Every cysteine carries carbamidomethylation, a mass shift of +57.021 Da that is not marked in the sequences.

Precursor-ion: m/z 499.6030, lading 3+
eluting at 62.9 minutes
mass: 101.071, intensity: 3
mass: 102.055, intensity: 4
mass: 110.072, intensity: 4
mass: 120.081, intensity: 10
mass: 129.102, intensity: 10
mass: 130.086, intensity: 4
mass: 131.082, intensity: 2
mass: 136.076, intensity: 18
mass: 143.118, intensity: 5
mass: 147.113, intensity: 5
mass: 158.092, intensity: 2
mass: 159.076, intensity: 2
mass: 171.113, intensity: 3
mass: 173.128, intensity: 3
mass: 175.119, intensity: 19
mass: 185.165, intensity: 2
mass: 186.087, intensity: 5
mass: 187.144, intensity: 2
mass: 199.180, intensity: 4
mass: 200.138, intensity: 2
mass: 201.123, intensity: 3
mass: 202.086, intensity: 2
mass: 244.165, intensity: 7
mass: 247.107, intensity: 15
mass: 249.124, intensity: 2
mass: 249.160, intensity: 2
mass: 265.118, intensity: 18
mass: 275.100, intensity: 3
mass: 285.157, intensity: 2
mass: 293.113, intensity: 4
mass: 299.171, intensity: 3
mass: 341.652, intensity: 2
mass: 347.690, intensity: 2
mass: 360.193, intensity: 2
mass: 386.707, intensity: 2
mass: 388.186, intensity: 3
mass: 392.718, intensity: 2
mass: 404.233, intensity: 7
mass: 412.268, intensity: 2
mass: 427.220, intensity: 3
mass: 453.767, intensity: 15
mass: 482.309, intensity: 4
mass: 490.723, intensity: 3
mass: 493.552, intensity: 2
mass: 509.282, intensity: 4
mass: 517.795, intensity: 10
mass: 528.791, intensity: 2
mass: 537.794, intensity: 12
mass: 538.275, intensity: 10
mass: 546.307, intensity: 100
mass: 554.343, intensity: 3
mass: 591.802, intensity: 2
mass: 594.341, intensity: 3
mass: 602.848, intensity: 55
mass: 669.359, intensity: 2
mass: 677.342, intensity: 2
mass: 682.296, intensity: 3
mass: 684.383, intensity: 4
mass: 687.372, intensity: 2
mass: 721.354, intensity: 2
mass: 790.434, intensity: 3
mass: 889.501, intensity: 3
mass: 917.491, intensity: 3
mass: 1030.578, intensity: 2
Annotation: y1 at 175.12, y4 at 538.28, y5^2 at 347.69, y6^2 at 404.23, y7^2 at 453.77, y8^2 at 517.80, y9^2 at 546.31, y10^2 at 602.85, y11^2 at 684.38, b2 at 293.11, b9^2 at 528.79, y1-NH3 at 158.09, y5-NH3 at 677.34, y6-NH3 at 790.43, y7-NH3 at 889.50, y8-NH3^2 at 509.28, y9-NH3^2 at 537.79, y10-NH3^2 at 594.34, b2-H2O at 275.10, b3-H2O at 388.19, a1 at 102.06, a2 at 265.12, int. LG-CO at 143.12, int. LG at 171.11, int. GQ at 186.09, int. GQV at 285.16, int. LGQ at 299.17, imm Q at 101.07, imm H at 110.07, imm Y at 136.08
Proposed sequence: EYLGQVLRPHER (confidence 0.99)
Formula: C66H105N21O19; Theoretical neutral mass: 1495.7896 Da; Mass error: -1.6 ppm; Intensity explained: 74%; Bonds covered: 10 of 11; Protein: Exocyst complex component 3-like protein 4 (Exoc3l4, Q6DIA2); Residues: 582-593; Organism: Mus musculus; Residues whose order the peaks leave open: H10-E11

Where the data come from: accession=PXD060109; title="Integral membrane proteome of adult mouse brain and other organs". The biological material was derived from Mus musculus. Sample details: genotype: wild type; material: intestine; extract: integral membrane fraction (carbonate-extracted); time: adult. The proteins were cleaved with trypsin.